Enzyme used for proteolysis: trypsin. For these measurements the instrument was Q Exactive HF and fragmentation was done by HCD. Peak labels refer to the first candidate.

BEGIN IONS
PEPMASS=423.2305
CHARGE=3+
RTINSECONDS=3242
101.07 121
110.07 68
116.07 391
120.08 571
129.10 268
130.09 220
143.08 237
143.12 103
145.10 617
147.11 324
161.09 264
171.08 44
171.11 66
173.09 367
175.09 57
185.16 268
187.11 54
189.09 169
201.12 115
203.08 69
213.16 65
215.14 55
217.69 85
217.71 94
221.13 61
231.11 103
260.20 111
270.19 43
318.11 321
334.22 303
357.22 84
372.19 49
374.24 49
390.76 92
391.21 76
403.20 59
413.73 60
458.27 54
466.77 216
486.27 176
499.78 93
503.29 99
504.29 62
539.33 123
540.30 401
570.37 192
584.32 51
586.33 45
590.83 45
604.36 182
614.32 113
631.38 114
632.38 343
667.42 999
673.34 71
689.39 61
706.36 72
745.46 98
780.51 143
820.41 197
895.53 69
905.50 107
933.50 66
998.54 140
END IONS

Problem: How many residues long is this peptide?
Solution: Length: 11 residues.

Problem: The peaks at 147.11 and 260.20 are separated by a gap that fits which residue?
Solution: The peaks are 113.09 apart, matching leucine or isoleucine (L/I) with residue mass 113.08.

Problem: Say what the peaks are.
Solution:
* 147.11 = y1
* 260.20 = y2
* 374.24 = y3
* 689.39 = y6
* 466.77 = y8^2+
* 540.30 = y9^2+
* 590.83 = y10^2+
* 189.09 = b2
* 129.10 = y1-H2O
* 130.09 = y1-NH3
* 171.08 = b2-H2O
* 161.09 = a2
* 391.21 = internal FSR
* 120.08 = imm(F)

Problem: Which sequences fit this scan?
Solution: STFSRPAFNLK (prob. 99%)
Further peaks fit a co-eluting peptide: TAVCDIPPRGLK, charge 3, m/z 423.90; its peaks: b2 173.09, y5 570.37, y6 667.42, y7 780.51, y8 895.53, y9 998.54